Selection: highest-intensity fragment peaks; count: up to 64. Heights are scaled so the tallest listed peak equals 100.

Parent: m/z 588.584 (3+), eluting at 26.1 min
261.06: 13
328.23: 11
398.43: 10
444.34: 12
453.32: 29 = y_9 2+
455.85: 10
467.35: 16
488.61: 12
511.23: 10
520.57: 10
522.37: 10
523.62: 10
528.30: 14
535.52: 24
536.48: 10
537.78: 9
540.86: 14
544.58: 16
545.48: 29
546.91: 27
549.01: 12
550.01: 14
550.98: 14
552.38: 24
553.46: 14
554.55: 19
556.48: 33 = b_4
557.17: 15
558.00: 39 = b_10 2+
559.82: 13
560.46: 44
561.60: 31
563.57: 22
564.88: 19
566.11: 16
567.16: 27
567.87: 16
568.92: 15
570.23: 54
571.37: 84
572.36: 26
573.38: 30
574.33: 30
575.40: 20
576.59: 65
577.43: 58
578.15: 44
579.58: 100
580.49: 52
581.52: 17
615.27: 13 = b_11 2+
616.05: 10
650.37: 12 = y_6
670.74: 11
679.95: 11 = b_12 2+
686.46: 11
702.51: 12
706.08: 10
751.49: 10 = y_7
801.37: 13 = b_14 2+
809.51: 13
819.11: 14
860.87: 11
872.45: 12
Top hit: (fo)-KFDHESSPGTDEDKSG
ID confidence: outside chance, 15%
Other candidates: KFDHESS(fo)PGTDEDKSG [outside chance, 10%]; KFDHES(fo)SPGTDEDKSG [outside chance, 10%]; anything else [favoured, 65%]
The site of the modification is ambiguous.

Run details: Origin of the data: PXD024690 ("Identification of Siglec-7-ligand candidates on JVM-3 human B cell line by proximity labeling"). Sample origin: Homo sapiens. Sample details: strain: JVM-3; material: cells; treatment: Siglec-7-Fc bait; extract: streptavidin pull-down of proximity-biotinylated proteins. Digestion enzyme: trypsin. Note that the data were acquired on LTQ Orbitrap Elite with CID fragmentation. Low-resolution MS/MS; allow 0.5 m/z on fragment masses.